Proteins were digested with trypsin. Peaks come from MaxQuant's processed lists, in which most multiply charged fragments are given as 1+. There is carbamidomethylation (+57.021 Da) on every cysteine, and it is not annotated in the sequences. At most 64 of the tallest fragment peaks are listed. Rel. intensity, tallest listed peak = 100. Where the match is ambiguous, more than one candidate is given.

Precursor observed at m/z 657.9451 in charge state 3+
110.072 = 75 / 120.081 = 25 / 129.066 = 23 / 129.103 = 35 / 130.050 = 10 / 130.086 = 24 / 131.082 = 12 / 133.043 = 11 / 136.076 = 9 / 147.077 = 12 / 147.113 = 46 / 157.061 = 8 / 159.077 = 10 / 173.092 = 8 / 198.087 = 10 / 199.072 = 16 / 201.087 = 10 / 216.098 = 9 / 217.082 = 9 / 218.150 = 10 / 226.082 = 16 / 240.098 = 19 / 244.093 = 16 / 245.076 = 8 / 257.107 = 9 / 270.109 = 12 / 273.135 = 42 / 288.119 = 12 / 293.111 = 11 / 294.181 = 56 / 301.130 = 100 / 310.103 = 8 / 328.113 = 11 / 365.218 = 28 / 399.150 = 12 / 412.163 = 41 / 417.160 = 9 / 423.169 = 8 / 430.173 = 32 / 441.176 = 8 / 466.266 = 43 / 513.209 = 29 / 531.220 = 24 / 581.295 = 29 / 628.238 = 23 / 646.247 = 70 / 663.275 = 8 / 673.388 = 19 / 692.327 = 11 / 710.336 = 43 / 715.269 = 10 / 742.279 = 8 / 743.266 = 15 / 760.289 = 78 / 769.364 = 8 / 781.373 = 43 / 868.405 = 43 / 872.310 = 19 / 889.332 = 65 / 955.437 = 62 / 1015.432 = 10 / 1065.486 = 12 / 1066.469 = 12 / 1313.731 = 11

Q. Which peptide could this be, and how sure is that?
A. HYETDNEQSSAEDTAFK (99%)

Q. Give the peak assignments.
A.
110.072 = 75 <H immonium> / 120.081 = 25 <F immonium> / 129.066 = 23 <?> / 129.103 = 35 <y1-H2O> / 130.050 = 10 <?> / 130.086 = 24 <y1-NH3> / 131.082 = 12 <int SA-CO> / 133.043 = 11 <?> / 136.076 = 9 <Y immonium> / 147.077 = 12 <?> / 147.113 = 46 <y1> / 157.061 = 8 <?> / 159.077 = 10 <int SA> / 173.092 = 8 <int TA> / 198.087 = 10 <int QS-H2O> / 199.072 = 16 <int TD-H2O> / 201.087 = 10 <int AE> / 216.098 = 9 <int QS> / 217.082 = 9 <int TD> / 218.150 = 10 <?> / 226.082 = 16 <int NE-H2O> / 240.098 = 19 <?> / 244.093 = 16 <int NE> / 245.076 = 8 <int ED> / 257.107 = 9 <b4-H2O++> / 270.109 = 12 <int SAE-H2O> / 273.135 = 42 <a2> / 288.119 = 12 <int SAE> / 293.111 = 11 <int YE> / 294.181 = 56 <y2> / 301.130 = 100 <b2> / 310.103 = 8 <?> / 328.113 = 11 <?> / 365.218 = 28 <y3> / 399.150 = 12 <?> / 412.163 = 41 <b3-H2O> / 417.160 = 9 <int AEDT> / 423.169 = 8 <?> / 430.173 = 32 <b3> / 441.176 = 8 <?> / 466.266 = 43 <y4> / 513.209 = 29 <b4-H2O> / 531.220 = 24 <b4> / 581.295 = 29 <y5> / 628.238 = 23 <b5-H2O> / 646.247 = 70 <b5> / 663.275 = 8 <?> / 673.388 = 19 <?> / 692.327 = 11 <y6-H2O> / 710.336 = 43 <y6> / 715.269 = 10 <?> / 742.279 = 8 <b6-H2O> / 743.266 = 15 <b6-NH3> / 760.289 = 78 <b6> / 769.364 = 8 <?> / 781.373 = 43 <y7> / 868.405 = 43 <y8> / 872.310 = 19 <b7-NH3> / 889.332 = 65 <b7> / 955.437 = 62 <y9> / 1015.432 = 10 <?> / 1065.486 = 12 <y10-H2O> / 1066.469 = 12 <y10-NH3> / 1313.731 = 11 <?>

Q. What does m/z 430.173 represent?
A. The identity of the m/z 430.173 peak is b3: the first 3 residues (HYE), charge 1+.

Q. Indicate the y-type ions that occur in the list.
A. y1, y2, y3, y4, y5, y6, y7, y8 and y9.

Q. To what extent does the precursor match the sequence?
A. +0.2 ppm, based on a calculated m/z of 657.9449.

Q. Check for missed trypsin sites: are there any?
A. Missed sites: 0.